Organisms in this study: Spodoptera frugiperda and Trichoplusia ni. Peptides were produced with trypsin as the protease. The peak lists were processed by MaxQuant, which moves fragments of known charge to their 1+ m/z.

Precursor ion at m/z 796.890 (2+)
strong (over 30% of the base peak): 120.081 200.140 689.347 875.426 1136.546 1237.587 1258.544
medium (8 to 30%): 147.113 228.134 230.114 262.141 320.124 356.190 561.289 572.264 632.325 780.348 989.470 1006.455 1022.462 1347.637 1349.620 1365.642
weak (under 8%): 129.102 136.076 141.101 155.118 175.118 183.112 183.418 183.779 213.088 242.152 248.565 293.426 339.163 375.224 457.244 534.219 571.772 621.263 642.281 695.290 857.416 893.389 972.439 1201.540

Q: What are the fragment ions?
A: y1 +K 147.113; y2 +D 262.141; y3 +I 375.224; y5 +GE 561.289; y6 +A 632.325; y7 +G 689.347; y8 +W 875.426; y9 +N 989.470; y10 +F 1136.546; y11 +T 1237.587; y12 +Q 1365.642; b2 +NI 228.134; b3 +Q 356.190; b4 +T 457.244; y1-H2O 129.102; y8-H2O 857.416; y9-NH3 972.439; y12-H2O 1347.637; b3-NH3 339.163; a2 200.140; int(QT) 230.114; int(IQ) 242.152; imm F 120.081

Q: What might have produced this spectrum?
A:
1. NIQTFNWGAGEIDK - firm, 99%

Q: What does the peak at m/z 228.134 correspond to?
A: The peak at m/z 228.134 belongs to b2, i.e. the first 2 residues (NI), charge 1+.

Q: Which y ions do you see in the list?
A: y1, y2, y3, y5, y6, y7, y8, y9, y10, y11 and y12.

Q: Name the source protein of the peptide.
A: Uncharacterized protein LOC113504928 (LOC113504928, A0A7E5WRI4, Trichoplusia ni), residues 258 to 271 (shared; other genes: 1).